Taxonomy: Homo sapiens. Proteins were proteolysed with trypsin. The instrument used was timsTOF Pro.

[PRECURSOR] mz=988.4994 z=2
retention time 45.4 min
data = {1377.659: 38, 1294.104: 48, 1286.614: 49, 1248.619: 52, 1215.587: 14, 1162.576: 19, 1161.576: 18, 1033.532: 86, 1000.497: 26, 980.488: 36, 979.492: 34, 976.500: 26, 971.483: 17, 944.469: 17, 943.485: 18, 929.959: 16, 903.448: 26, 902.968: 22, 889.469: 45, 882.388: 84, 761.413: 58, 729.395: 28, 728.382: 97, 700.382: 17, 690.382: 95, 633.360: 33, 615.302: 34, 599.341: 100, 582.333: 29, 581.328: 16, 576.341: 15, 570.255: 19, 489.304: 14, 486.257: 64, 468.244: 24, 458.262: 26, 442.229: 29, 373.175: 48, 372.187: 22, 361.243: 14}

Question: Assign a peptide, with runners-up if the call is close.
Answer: TAAELLQ(+0.98)SQGSQAGGSQTLK
Chance of being right: 99%

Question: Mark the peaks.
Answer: 361.243 [y3], 373.175 [b4], 458.262 [a5], 468.244 [b5-H2O], 486.257 [b5], 489.304 [y4], 576.341 [y5], 581.328 [b6-H2O], 599.341 [b6], 633.360 [y6], 690.382 [y7], 728.382 [b7], 761.413 [y8], 889.469 [y9], 943.485 [b9], 976.500 [y10], 979.492 [precursor-H2O++], 1000.497 [b10], 1033.532 [y11], 1161.576 [y12], 1162.576 [y12 iso1], 1215.587 [b12], 1248.619 [y13], 1286.614 [b13], 1377.659 [y14]

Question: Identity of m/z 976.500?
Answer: m/z: 976.500 | Ion: y10 | Description: the last 10 residues (SQAGGSQTLK), charge 1+

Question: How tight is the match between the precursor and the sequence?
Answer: Theoretical m/z 988.5002; mass error -0.8 ppm.

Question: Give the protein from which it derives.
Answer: Septin-6 (SEPTIN6, Q14141), residues 401 to 420.